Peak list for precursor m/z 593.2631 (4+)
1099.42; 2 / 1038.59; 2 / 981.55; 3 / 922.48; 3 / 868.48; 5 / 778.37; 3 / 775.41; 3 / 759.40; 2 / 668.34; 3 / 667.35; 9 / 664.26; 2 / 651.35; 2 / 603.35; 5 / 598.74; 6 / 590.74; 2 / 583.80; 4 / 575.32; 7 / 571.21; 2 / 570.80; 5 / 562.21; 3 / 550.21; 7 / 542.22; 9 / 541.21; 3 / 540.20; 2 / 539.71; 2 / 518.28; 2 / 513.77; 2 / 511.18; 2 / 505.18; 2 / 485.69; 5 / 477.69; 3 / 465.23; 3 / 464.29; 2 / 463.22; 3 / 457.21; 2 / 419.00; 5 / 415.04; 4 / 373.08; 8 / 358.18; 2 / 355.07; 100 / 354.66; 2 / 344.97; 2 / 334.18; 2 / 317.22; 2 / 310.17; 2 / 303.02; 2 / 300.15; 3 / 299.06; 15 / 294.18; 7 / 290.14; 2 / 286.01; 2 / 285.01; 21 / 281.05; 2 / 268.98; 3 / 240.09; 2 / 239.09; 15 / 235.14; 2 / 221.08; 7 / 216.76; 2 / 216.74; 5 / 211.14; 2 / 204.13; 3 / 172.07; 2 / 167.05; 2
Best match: RNGHNEM[+15.9949]DEPMFTQPLM[+15.9949]YK 85%
Mods: oxidation on M7 and oxidation on M17
Formula: C100H152N28O33S3
Calculated mass: 2369.0239 Da
Mass error: -0.2 ppm
Matched intensity: 15%
Backbone bonds with an ion: 10 of 18
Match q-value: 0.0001
Organism: Mus musculus
Neutral mass: 2369.023 Da
Residues whose order the peaks leave open: R1-H4, M7-D8, F12-Q14, P15-L16, Y18-K19
Fragment annotation: b5++ (290.14) | y2 (310.17) | y5++ (334.18) | b6++ (354.66) | y3 (457.21) | b4 (465.23) | b8++ (485.69) | b9-H2O++ (541.21) | b9++ (550.21) | b10++ (598.74) | y5-CH4SO (603.35) | b11++ (664.26) | y5 (667.35) | y6-NH3 (778.37) | b9 (1099.42)

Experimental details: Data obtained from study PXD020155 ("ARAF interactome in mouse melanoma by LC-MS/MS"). Sample origin: Mus musculus. Cleavage enzyme: trypsin. Acquisition: HCD on Q Exactive HF-X.